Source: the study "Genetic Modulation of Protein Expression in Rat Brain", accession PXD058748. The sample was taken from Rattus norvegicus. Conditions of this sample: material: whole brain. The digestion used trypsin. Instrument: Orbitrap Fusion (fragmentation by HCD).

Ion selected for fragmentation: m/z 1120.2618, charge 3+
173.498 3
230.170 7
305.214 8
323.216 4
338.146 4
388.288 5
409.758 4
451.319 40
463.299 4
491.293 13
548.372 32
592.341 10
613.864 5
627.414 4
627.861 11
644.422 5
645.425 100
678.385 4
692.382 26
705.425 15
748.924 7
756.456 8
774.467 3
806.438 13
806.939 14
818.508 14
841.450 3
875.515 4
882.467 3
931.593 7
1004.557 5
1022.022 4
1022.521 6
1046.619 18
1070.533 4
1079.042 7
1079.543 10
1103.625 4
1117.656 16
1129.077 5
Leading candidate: (tmtpro)-WTILLDAHEIDSTENNVVETEPPK(tmtpro)
How sure: 99%
Chemical formula: C137[13C]14H238N32[15N]4O49
Mass error: +1.4 ppm
Share of listed intensity explained: 90%
Species: Rattus norvegicus
Measured neutral mass: 3357.764 Da
Residues whose order the peaks leave open: S12-N15
Explained peaks:
173.498 3 ?
230.170 7 ?
305.214 8 tag ion
323.216 4 y3++
338.146 4 internal AHE
388.288 5 ?
409.758 4 ?
451.319 40 y1
463.299 4 a1
491.293 13 b1
548.372 32 y2
592.341 10 b2
613.864 5 ?
627.414 4 y3-H2O
627.861 11 b8++
644.422 5 ?
645.425 100 y3
678.385 4 ?
692.382 26 b9++
705.425 15 b3
748.924 7 b10++
756.456 8 y4-H2O
774.467 3 y4
806.438 13 b11++
806.939 14 b11++ 13C
818.508 14 b4
841.450 3 ?
875.515 4 y5
882.467 3 ?
931.593 7 b5
1004.557 5 y6
1022.022 4 b15++
1022.521 6 b15++ 13C
1046.619 18 b6
1070.533 4 b16-NH3++
1079.042 7 b16++
1079.543 10 b16++ 13C
1103.625 4 y7
1117.656 16 b7
1129.077 5 ?